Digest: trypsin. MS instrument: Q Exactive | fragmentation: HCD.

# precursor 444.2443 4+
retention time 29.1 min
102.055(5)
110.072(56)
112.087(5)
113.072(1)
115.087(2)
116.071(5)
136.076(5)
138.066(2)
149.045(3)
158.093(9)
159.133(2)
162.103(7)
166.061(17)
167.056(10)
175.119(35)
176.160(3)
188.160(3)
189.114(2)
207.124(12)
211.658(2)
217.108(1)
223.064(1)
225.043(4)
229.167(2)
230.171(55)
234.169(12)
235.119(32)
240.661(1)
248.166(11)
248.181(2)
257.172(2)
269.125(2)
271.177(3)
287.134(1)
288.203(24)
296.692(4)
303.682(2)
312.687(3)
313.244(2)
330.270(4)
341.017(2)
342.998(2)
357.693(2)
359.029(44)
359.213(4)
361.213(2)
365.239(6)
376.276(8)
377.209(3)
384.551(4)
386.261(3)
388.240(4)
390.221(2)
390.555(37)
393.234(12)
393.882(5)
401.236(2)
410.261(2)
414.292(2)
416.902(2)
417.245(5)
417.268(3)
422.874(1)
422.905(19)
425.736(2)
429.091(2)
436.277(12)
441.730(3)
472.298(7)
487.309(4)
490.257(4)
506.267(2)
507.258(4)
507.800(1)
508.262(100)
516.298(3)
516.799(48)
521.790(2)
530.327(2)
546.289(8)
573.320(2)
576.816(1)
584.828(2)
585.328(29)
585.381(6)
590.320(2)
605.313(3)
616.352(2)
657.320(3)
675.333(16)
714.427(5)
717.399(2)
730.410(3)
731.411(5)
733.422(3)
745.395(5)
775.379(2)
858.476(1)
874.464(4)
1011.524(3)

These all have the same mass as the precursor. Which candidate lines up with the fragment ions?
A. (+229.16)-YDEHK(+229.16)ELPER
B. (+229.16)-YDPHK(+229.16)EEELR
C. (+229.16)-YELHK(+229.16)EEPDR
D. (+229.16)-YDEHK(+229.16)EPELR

B.

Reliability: 99%
Peak labels: 508.262: b2, 110.072: imm H, 230.171: tag ion, 516.799: y6(2+), 390.555: y7(3+), 175.119: y1, 235.119: internal-PH, 585.328: y7(2+), 288.203: y2, 422.905: y8(3+), 675.333: y5, 207.124: internal-PH-CO, 393.234: b1, 158.093: y1-NH3, 546.289: y4, 365.239: a1, 102.055: imm E, 745.395: internal-K(+229.16)EEE, 112.087: imm R-NH3, 136.076: imm Y, 417.245: y3, 487.309: internal-K(+229.16)E, 271.177: y2-NH3, 605.313: b3, 657.320: y5-H2O, 616.352: internal-K(+229.16)EE, 576.816: y7-NH3(2+)